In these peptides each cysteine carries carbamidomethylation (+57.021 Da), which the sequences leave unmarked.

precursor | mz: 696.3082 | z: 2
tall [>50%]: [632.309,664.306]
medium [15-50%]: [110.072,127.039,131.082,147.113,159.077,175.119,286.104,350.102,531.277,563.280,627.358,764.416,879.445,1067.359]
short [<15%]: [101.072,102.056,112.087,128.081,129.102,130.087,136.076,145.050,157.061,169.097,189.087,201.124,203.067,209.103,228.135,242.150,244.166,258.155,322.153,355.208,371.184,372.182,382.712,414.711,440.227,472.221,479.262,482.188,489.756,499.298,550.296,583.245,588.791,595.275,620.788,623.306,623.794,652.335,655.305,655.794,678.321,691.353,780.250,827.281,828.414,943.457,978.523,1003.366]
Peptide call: SDM(ox)VDHQQLM(ox)R - firm
Calculated mass: 1390.5969 Da | Mass error: +3.5 ppm | Explained intensity: 44% | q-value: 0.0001 | Observed mass: 1390.602 Da | Residues whose order the peaks leave open: S1-D2, Q7-L9
Peak identities: 101.07: immonium Q, 110.07: immonium H, 112.09: immonium R-NH3, 175.12: y1, 203.07: b2, 258.16: y2-CH4SO, 286.10: b3-CH4SO, 322.15: y2, 350.10: b3, 382.71: y6-CH4SO++, 414.71: y6++, 440.23: y7-CH4SO++, 472.22: y7++, 499.30: y4-CH4SO, 563.28: y9-CH4SO++, 595.28: y9++, 627.36: y5-CH4SO, 664.31: prec-CH4SO++, 691.35: y5, 764.42: y6-CH4SO, 828.41: y6, 879.45: y7-CH4SO

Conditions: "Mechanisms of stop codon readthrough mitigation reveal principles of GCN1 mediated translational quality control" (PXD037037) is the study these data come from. The study covers Caenorhabditis elegans and Homo sapiens. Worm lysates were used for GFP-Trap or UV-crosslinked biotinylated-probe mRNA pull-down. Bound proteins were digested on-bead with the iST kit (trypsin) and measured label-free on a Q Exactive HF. Protein digestion was performed with trypsin. Setup: Q Exactive HF, HCD.